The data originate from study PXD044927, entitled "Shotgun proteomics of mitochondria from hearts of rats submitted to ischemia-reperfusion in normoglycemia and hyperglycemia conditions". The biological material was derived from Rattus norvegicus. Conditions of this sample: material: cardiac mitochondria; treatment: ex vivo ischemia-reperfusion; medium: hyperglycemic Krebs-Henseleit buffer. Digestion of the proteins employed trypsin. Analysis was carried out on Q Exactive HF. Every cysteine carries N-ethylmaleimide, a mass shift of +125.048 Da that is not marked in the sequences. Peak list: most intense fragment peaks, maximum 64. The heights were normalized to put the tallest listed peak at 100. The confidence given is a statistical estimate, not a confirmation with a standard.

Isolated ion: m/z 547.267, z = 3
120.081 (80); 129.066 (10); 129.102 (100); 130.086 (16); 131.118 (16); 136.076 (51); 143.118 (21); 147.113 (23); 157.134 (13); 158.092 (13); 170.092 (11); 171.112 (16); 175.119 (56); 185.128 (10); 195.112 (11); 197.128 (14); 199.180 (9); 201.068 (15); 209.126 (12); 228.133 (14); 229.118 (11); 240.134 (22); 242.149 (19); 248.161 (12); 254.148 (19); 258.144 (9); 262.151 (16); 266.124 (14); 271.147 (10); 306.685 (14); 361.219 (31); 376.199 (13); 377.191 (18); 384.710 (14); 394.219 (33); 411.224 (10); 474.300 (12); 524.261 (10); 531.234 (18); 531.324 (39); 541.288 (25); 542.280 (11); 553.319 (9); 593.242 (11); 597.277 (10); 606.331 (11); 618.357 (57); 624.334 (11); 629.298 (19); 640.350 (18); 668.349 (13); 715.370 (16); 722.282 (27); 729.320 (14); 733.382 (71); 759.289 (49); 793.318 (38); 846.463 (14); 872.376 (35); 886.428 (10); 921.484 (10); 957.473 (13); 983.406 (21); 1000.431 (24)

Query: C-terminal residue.
R, arginine.

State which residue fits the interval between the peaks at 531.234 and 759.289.
Here the gap is 228.055, a match for cysteine (C) with N-ethylmaleimide with its residue mass of 228.057.

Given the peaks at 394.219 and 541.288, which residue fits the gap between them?
The spacing of 147.069 matches phenylalanine (F), whose residue mass is 147.068.

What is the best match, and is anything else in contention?
KGAHFVQLCCQR (confident)

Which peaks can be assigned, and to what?
b3-H2O++ = 120.081; y1-NH3 = 158.092; y1 = 175.119; b3-NH3 = 240.134; y3++ = 266.124; b5++ = 271.147; b7-NH3++ = 376.199; b4-NH3 = 377.191; b7++ = 384.710; b4 = 394.219; b5-NH3 = 524.261; y3 = 531.234; b5 = 541.288; b6 = 640.350; y4 = 759.289; y5 = 872.376; y6-NH3 = 983.406; y6 = 1000.431

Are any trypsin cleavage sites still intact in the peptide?
1; cleavage was missed after K1.